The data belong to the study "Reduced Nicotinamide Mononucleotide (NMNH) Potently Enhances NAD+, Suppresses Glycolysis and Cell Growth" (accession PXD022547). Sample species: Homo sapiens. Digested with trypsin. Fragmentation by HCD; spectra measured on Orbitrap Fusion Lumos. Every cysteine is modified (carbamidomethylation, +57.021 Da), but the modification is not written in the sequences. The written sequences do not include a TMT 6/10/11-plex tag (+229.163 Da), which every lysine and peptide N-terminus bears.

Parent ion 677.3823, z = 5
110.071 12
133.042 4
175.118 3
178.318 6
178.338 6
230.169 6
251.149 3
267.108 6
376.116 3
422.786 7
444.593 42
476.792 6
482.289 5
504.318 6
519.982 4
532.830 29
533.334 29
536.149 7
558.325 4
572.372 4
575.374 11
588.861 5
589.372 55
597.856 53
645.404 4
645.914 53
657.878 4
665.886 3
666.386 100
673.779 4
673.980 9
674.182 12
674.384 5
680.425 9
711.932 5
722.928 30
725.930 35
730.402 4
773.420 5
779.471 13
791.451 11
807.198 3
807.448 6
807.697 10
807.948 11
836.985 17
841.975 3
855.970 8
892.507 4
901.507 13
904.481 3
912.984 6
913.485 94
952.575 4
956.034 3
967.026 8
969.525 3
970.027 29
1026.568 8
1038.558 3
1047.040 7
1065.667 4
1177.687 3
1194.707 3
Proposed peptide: SLGKYGIICMEDLIHEIYTVGKR, 0.99
Elemental formula: C144[13C]12H255N34[15N]3O41S2; Error: -0.3 ppm; Bonds covered: 15 of 22; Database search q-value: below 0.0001; Protein match: Large ribosomal subunit protein uL30 (RPL7, P18124); Taxon: Homo sapiens; Precursor neutral mass: 3381.875 Da; Order taken from the database: S1-K4, Y18-K22
Peak identities: 110.071 Imm-H, 133.042 Imm-C(cam), 175.118 y1, 230.169 tag ion, 251.149 internal IH, 267.108 internal HE, 376.116 internal MED, 422.786 b4^2, 444.593 y9^3, 476.792 y6^2, 482.289 y10^3, 504.318 b5^2, 519.982 y11^3, 532.830 b6^2, 533.334 y7^2, 536.149 internal CMED, 558.325 y12^3, 572.372 y3-17, 589.372 b7^2, 597.856 y8^2, 645.914 b8^2, 657.878 y9-17^2, 666.386 y9^2, 673.779 precursor-18^5, 673.980 precursor-17^5, 674.182 precursor-17^5 M+1, 674.384 precursor-17^5 M+2, 722.928 y10^2, 725.930 b9^2, 730.402 b15^3, 773.420 b16^3, 779.471 y11^2, 791.451 b10^2, 836.985 y12^2, 855.970 b11^2, 892.507 y13-18^2, 901.507 y13^2, 904.481 b12-18^2, 913.485 b12^2, 952.575 y6, 967.026 y14^2, 970.027 b13^2, 1026.568 b14^2, 1047.040 y15^2, 1065.667 y7, 1177.687 y8-17, 1194.707 y8